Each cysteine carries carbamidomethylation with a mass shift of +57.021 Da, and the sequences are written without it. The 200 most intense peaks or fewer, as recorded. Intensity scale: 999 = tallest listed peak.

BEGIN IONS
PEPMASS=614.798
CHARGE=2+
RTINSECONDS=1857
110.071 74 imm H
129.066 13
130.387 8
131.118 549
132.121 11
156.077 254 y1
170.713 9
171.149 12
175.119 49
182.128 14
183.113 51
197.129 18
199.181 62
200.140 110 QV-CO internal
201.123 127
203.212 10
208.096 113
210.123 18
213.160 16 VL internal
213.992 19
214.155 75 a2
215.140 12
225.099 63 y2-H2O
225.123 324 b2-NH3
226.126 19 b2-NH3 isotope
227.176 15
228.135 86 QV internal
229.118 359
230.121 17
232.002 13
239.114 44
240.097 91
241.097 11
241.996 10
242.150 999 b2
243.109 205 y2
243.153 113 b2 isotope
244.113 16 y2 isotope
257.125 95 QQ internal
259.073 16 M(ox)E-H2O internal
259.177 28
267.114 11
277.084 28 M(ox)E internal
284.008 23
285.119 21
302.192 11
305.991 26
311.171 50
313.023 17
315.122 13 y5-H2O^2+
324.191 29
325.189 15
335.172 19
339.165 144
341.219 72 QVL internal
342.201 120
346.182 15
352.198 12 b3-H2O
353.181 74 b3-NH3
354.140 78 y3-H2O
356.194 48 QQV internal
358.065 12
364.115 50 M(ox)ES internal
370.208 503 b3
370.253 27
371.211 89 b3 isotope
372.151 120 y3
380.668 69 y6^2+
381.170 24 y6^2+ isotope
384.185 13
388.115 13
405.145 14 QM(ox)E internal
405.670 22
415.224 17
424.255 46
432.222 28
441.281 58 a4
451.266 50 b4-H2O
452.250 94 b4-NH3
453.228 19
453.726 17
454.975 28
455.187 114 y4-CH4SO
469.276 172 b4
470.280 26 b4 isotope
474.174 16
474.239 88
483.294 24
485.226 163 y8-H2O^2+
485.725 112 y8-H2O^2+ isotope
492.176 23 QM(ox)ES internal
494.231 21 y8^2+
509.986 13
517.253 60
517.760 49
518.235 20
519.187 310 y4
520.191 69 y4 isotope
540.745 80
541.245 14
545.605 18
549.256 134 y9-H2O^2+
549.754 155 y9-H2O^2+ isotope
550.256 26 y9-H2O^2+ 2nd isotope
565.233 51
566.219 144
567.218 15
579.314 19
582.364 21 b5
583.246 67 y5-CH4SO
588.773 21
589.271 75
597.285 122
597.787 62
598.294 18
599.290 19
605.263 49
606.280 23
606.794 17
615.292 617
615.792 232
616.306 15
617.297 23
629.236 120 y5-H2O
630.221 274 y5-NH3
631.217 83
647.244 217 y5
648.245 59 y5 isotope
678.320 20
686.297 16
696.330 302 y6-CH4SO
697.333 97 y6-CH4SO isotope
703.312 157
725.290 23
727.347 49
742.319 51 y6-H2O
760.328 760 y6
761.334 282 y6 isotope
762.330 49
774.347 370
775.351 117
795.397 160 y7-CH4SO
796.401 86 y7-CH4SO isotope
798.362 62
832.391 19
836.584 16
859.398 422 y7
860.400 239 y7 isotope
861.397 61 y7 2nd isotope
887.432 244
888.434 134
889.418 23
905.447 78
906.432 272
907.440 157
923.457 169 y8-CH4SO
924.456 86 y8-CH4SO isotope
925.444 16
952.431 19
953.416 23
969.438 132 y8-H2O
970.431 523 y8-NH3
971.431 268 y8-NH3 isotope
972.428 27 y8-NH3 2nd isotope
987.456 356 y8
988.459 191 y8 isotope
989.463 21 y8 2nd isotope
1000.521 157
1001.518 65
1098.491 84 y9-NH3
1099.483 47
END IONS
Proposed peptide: LQQVLQM(ox)ESH
ID confidence: strong, 90%
Other contenders: n/a
Mods: oxidation on M7 | Protein: Importin subunit beta-1 (KPNB1, Q14974) | Organism: Homo sapiens | Stretches of unproven order: L1-Q2

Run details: Source organism: Homo sapiens. The fragments were produced by HCD.